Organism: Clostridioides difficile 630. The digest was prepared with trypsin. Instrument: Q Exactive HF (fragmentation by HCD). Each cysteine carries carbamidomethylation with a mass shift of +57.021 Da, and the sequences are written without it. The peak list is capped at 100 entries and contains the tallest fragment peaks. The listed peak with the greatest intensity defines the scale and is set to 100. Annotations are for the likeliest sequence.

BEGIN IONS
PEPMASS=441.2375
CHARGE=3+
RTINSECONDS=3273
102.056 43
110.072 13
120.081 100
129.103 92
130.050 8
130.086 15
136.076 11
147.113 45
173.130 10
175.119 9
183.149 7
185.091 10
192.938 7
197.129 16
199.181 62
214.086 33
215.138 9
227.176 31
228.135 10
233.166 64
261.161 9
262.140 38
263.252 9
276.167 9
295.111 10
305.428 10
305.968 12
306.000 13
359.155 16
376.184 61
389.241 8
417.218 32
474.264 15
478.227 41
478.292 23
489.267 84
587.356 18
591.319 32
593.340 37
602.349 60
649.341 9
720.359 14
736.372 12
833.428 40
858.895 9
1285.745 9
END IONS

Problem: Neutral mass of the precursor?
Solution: 1320.691 Da, calculated as (m/z − 1.00728) × 3.

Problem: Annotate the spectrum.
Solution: y(1) +K 147.11; y(2) +D 262.14; y(3) +N 376.18; y(4) +L 489.27; y(5) +I 602.35; b(2) +KF 276.17; b(4) +SD 478.23; b(5) +I 591.32; b(6) +E 720.36; b(7) +I 833.43; b(7)²⁺ 417.22; y(1)-H2O 129.10; y(1)-NH3 130.09; y(3)-NH3 359.16; int(IL-CO) 199.18; int(IL) 227.18; int(LN) 228.14; immonium E 102.06; immonium F 120.08

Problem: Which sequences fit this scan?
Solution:
- KFSDIEILNDK: 0.99

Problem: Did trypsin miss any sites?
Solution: 1; cleavage was missed after K1.

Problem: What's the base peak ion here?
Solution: Peak m/z 120.081 -> immonium F: the immonium ion of phenylalanine.

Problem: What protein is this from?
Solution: Shikimate kinase (aroK, Q187E9), residues 143 to 153.

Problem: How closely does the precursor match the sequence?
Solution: With a calculated m/z of 441.2381, the error comes to -1.4 ppm.